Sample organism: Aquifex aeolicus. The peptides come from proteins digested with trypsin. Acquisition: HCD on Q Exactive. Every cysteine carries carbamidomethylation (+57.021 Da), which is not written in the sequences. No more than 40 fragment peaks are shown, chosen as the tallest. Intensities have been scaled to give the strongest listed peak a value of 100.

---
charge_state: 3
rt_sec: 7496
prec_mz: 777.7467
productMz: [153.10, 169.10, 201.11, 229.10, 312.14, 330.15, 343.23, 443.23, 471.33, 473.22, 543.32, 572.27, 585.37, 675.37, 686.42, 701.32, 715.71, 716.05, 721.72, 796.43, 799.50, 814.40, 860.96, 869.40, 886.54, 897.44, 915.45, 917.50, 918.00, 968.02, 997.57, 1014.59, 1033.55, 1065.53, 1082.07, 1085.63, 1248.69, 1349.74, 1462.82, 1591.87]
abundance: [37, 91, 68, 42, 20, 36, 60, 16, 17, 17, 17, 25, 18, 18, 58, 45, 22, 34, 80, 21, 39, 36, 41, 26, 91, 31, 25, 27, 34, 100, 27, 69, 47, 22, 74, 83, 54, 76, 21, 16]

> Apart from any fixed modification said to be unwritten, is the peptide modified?
The answer is no.

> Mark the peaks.
968.02: y17²⁺; 886.54: y8; 169.10: b2; 1085.63: y10; 721.72: y19³⁺; 1349.74: y12; 1082.07: y19²⁺; 1014.59: y9; 201.11: internal-PM-CO; 343.23: y3; 686.42: y6; 1248.69: y11; 1033.55: y18²⁺; 701.32: internal-PMTLEE; 229.10: internal-PM; 860.96: y15²⁺; 799.50: y7; 330.15: internal-PMT; 918.00: y16²⁺+i; 917.50: y16²⁺; 997.57: y9-NH3; 572.27: internal-PMTLE; 1065.53: b10-H2O; 1462.82: y13; 796.43: y14²⁺; 312.14: internal-PMT-H2O; 585.37: y5; 675.37: y12²⁺; 473.22: internal-TLEE; 471.33: y4; 543.32: y10²⁺; 1591.87: y14; 443.23: internal-PMTL

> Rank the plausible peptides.
PAPMTLEEITYAQSLTNKPVK - confident